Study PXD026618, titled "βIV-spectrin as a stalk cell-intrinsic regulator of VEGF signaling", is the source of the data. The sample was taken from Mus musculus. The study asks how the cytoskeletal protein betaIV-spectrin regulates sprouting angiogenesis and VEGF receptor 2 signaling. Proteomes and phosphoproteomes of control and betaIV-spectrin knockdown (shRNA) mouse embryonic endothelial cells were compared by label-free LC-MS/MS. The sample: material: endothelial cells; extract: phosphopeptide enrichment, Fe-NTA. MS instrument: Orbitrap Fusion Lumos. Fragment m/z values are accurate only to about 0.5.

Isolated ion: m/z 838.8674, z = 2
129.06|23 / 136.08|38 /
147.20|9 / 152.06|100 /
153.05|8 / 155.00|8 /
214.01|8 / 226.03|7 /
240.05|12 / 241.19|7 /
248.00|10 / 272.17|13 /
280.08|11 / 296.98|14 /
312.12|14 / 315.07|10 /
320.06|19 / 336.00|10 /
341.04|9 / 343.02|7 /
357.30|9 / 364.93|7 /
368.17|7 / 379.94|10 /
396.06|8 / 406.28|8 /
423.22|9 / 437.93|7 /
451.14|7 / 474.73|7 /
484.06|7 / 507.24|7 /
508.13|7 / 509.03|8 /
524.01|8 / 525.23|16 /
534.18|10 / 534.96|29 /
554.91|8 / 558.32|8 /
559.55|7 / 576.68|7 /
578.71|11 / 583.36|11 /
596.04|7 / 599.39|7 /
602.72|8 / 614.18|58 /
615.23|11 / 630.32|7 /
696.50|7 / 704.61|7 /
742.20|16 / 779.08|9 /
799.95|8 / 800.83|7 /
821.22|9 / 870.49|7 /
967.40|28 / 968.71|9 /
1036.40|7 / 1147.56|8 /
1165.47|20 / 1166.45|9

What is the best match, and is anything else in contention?
  EQGVES[Phospho]PGAQPASSPR (confident)

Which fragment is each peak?
240.05 [b2-H2O]; 272.17 [y2]; 296.98 [b3-H2O]; 315.07 [b3]; 341.04 [y3-H2O]; 396.06 [b4-H2O]; 525.23 [b5-H2O]; 583.36 [y12-H3PO4 2+]; 614.18 [y6]; 615.23 [y6 iso1]; 742.20 [y7]; 779.08 [a7]; 870.49 [y9]; 967.40 [y10]; 1036.40 [y11-H3PO4]; 1165.47 [y12-H3PO4]; 1166.45 [y12-H3PO4 iso1]

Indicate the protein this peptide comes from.
Alpha-taxilin (Txlna, Q6PAM1), residues 510 to 525.

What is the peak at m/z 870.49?
The signal at m/z 870.49 is annotated y9: the last 9 residues (GAQPASSPR), charge 1+.

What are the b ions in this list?
b3.